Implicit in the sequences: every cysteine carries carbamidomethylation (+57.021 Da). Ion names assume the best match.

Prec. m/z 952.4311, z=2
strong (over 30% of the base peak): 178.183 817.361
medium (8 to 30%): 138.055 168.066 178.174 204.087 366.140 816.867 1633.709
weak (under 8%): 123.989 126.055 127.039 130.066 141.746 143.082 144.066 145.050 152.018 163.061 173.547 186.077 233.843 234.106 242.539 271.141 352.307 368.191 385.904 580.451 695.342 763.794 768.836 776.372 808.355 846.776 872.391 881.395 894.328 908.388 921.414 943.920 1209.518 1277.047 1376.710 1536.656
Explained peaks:
908.388,y8
1209.518,y11 +TAE
1536.656,y14 +PTE
768.836,y14++
1633.709,y15 +P
817.361,y15++
881.395,y16++ +Q
143.082,b2 +AA
271.141,b3 +Q
368.191,b4 +P
695.342,b7 +PTE
808.355,y15-H2O++
872.391,y16-H2O++
943.920,precursor-NH3++
Best hit: AAQPPTETAESSQ[Deamidated]AEEEK
Certainty: 0.70
Next best: none of these (prob. 0.30)

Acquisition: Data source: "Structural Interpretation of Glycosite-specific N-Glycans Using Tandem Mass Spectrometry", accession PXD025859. Proteins reduced (DTT), alkylated (iodoacetamide), trypsin digested twice, desalted on C18/HLB; intact glycopeptides enriched by Oasis MAX and/or ZIC-HILIC in different orders; some treated with exoglycosidases; LC-MS/MS on Orbitrap Fusion Lumos with stepped collision energy. Sample details: organism: Mus musculus; material: brain; treatment: fucosidase. The protease used was trypsin. Acquisition details: instrument Orbitrap Fusion Lumos, fragmentation HCD.